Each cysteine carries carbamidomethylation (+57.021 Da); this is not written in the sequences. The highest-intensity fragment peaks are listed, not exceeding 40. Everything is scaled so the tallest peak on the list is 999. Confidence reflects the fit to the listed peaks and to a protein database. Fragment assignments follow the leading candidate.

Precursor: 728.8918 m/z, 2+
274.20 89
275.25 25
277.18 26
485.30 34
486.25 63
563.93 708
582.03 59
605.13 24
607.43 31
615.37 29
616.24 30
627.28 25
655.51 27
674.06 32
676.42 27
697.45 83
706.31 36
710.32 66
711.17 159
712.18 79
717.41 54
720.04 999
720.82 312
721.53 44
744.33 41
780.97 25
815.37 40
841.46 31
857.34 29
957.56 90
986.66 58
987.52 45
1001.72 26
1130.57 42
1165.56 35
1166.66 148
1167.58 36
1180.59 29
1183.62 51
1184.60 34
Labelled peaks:
274.20 → y2 +VR
616.24 → y5 +IND
986.66 → y8 +EQL
615.37 → y10²⁺ +DK
841.46 → b7
1183.62 → b10 +IND
486.25 → y4-NH3
710.32 → b6-H2O
711.17 → b6-NH3
1165.56 → b10-H2O
1166.66 → b10-NH3
720.04 → prec-H2O²⁺
712.18 → b6-NH3 13C
987.52 → y8 13C
1167.58 → b10-NH3 13C
1184.60 → b10 13C
Best candidate: QVDKEQLINDVR
Assignment confidence: strong
Mods: none
Theoretical neutral mass: 1455.7682 Da
Error: +0.6 ppm
Explained intensity: 51%
Bond coverage: 4 of 11
Protein: 6-phosphogluconate dehydrogenase, decarboxylating (KP509_32G075900, A0A8T2QV89)
Residues whose order the peaks leave open: Q1-V2, D3-K4, E5-L7, I8-D10, V11-R12

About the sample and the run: Organism of origin: Ceratopteris richardii. Conditions of this sample: run type: fraction series; material: frond extract; extract: native extract, size exclusion chromatography. Enzyme used for proteolysis: trypsin. Instrument used: Orbitrap Fusion. Fragment m/z values are accurate only to about 0.5.